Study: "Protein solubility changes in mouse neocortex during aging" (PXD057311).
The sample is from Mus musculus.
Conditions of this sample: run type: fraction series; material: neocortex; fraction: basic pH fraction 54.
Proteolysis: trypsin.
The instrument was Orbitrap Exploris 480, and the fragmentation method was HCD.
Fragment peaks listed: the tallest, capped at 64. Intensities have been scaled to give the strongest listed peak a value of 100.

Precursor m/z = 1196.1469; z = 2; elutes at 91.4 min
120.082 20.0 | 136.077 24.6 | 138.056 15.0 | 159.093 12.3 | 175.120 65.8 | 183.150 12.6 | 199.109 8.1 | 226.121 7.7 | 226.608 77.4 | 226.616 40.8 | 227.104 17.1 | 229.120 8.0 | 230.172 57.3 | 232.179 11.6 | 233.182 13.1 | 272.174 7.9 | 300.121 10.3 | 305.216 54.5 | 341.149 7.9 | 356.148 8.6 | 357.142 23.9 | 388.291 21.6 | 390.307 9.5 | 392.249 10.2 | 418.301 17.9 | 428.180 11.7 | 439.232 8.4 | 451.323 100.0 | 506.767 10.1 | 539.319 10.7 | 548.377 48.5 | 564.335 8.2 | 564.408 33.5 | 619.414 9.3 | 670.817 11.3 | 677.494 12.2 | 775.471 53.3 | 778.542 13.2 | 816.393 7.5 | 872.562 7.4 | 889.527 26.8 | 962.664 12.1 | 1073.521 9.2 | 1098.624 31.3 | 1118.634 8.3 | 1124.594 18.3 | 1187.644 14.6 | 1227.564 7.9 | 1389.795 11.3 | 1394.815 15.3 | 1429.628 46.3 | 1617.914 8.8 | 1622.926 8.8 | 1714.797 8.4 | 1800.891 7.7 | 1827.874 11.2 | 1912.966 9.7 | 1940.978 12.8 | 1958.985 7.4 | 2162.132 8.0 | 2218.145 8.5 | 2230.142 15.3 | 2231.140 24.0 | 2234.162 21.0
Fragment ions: y1 451.323, whole tag 305.216, y11^2 775.471, b14 1429.628, y2 564.408, y13^2 889.527, b4 357.142, precursor-NH3^2 1187.644, y4 778.542, b19 1940.978, y3 677.494, y6 962.664, b5 428.180, b18 1827.874, b3 300.121, a19 1912.966, b17 1714.797, b12 1227.564
Hits:
- [Acetyl]-AEGGAADLDTQRSDIATLLK[TMTpro], probability 99%
Modified residues: acetylation on the N-terminus and a TMTpro tag on K20
Elemental formula: C95[13C]7H172N26[15N]2O37
Calculated mass: 2390.2614 Da
Precursor mass error: +7.5 ppm
Intensity explained: 37%
Cleavages seen: 11 of 19
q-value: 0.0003
Protein match: Ubiquitin carboxyl-terminal hydrolase 15 (Usp15, Q8R5H1)
Organism: Mus musculus
Precursor neutral mass: 2390.279 Da
Stretches of unproven order: A1-G3, A6-D7, L8-D9, T10-R12, S13-D14, I15-A16